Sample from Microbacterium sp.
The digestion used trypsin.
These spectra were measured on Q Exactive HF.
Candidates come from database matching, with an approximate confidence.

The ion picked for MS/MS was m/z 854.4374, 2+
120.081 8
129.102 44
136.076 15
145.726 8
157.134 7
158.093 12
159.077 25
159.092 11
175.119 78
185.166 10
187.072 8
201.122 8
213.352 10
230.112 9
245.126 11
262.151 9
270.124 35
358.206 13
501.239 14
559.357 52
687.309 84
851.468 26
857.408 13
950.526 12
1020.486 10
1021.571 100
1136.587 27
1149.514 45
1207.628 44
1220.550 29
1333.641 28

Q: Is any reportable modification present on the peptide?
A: Modifications to report: none.

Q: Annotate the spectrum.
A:
1021.571 → y(9)
687.309 → b(7)
175.119 → y(1)
559.357 → y(5)
1149.514 → b(11)
1207.628 → y(11)
1220.550 → b(12)
1333.641 → b(13)
1136.587 → y(10)
851.468 → y(7)
159.077 → b(2)
136.076 → imm. Y
501.239 → b(5)
857.408 → b(9)
358.206 → y(3)-NH3
950.526 → y(8)
158.093 → y(1)-NH3
245.126 → y(2)-NH3
1020.486 → b(10)
262.151 → y(2)
230.112 → b(3)
187.072 → internal AD
201.122 → internal LS

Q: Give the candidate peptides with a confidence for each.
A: SAADRADAVYEALLSR - high, 99%

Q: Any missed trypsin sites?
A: Yes; the enzyme missed 1, after R5.

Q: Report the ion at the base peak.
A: mz=1021.571; ion=y(9); description=the last 9 residues (AVYEALLSR), charge 1+

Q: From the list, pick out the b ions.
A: b2, b3, b5, b7, b9, b10, b11, b12 and b13.